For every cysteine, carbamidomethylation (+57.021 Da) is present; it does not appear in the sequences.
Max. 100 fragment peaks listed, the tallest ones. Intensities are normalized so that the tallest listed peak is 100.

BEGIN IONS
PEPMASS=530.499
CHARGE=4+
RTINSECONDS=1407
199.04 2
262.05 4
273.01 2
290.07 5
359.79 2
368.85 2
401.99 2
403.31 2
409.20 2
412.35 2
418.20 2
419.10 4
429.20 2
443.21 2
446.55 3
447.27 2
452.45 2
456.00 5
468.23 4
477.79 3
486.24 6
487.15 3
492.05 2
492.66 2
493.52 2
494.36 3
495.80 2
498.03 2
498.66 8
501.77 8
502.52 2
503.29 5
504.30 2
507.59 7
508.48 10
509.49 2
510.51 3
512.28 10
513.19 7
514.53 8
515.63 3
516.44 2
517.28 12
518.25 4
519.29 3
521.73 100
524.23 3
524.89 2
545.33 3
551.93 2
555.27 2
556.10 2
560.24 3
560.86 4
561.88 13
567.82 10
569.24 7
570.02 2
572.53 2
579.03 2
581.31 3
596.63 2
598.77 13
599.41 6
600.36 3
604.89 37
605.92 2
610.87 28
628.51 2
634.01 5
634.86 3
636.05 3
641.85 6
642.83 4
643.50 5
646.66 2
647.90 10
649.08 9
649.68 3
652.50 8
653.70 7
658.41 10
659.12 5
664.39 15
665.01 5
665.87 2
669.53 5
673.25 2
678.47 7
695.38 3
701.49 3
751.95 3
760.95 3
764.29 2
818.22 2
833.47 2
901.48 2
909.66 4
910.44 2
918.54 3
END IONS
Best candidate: CEECGKAFNLSSHLTTHK (high)
PTMs: only the fixed ones | Molecular formula: C88H139N27O30S2 | Cleavages seen: 7 of 17 | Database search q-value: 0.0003 | Residues whose order the peaks leave open: C1-E2, G5-N9, L10-H13, T15-H17
Marked peaks: y16-H2O^3+ or b10^2+ (604.89); y16^3+ (610.87); y15^3+ (567.82); y17-H2O^3+ (647.90); y9^2+ (512.28); y14-H2O^3+ (508.48); b17^3+ (658.41); y14^3+ (514.53); y4 (486.24); y5 (599.41); b2 (290.07); b3 (419.10); y5 isotope (600.36)

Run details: Recorded for this sample: run type: standard; material: synthetic tryptic peptide pool. Spectra from Orbitrap Fusion ETD, fragmentation method CID. Fragment tolerance: 0.5 m/z. Origin: chemical peptide synthesis.